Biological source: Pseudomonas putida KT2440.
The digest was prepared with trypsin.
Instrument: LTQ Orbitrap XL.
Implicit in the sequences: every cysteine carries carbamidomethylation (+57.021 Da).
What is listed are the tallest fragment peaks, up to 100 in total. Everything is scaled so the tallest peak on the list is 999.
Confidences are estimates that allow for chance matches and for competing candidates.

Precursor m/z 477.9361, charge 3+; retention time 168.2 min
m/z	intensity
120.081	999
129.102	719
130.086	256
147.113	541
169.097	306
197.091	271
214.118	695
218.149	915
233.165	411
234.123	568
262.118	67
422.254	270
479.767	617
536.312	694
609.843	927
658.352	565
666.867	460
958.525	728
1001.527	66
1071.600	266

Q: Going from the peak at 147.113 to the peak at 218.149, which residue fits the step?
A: Gap of 71.036 observed, consistent with residue mass 71.037 for alanine (A).

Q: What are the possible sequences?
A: VNFLDNLRLEAK
Reliability: 0.99

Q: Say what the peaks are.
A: F immonium at 120.081; y10 2+ at 609.843; y2 at 218.149; y8 at 958.525; y1-H2O at 129.102; b2 at 214.118; y9 2+ at 536.312; y8 2+ at 479.767; NF-CO internal at 234.123; y11-NH3 2+ at 658.352; y1 at 147.113; y11 2+ at 666.867; b2-NH3 at 197.091; y7 2+ at 422.254; y9 at 1071.600; y1-NH3 at 130.086; NF internal at 262.118

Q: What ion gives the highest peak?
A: The ion F immonium gives the peak at m/z 120.081; it corresponds to the immonium ion of phenylalanine.

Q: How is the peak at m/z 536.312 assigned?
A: You are looking at y9 2+ at m/z 536.312, which corresponds to the last 9 residues (LDNLRLEAK), charge 2+.

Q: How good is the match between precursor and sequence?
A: The calculated m/z equals 477.9367; accordingly, the error equals -1.2 ppm.